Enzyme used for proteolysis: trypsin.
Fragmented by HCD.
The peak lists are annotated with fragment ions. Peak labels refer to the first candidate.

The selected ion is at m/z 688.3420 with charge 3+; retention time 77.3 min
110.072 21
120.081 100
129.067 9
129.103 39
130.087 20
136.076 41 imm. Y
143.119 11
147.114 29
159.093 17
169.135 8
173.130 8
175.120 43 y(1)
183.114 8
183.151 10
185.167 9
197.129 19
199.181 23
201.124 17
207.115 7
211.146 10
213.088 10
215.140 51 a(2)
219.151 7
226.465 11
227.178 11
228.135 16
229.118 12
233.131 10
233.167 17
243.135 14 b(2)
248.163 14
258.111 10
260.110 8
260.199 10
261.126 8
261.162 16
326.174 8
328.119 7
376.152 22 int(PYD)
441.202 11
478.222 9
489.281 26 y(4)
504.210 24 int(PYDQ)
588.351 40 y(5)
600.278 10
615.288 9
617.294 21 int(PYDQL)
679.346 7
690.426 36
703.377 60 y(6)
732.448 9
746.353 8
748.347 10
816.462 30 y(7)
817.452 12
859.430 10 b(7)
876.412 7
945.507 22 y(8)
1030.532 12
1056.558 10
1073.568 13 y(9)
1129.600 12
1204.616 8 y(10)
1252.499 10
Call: ELPYDQLMQELDVTNVR
Estimated confidence: very high, 99%
PTMs: none | Formula: C89H143N23O31S | Precursor error: +0.0 ppm | Matched intensity: 37% | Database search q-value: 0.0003 | Order taken from the database: E1-L2, P3-L7, T14-V16